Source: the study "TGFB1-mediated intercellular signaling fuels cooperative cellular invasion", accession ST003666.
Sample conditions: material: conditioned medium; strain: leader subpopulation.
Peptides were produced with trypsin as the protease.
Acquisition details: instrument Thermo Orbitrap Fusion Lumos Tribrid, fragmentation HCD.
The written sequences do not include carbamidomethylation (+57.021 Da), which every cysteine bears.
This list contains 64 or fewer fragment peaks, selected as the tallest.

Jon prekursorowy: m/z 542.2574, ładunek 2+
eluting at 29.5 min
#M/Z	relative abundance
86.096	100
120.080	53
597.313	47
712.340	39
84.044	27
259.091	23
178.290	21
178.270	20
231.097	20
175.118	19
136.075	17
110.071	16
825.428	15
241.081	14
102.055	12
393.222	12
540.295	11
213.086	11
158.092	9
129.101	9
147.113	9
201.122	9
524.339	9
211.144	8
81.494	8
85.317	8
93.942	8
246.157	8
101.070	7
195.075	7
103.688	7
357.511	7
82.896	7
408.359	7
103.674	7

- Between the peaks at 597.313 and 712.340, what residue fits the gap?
  Here the gap is 115.027, a match for aspartate (D) with its residue mass of 115.027.

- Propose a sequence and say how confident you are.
  EEIDGFFAR (very high, 99%)

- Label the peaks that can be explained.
  86.096 -> imm L/I; 120.080 -> imm F; 597.313 -> y5; 712.340 -> y6; 84.044 -> imm E-H2O; 259.091 -> b2; 231.097 -> a2; 175.118 -> y1; 825.428 -> y7; 241.081 -> b2-H2O; 102.055 -> a1; 393.222 -> y3; 540.295 -> y4; 158.092 -> y1-NH3; 246.157 -> y2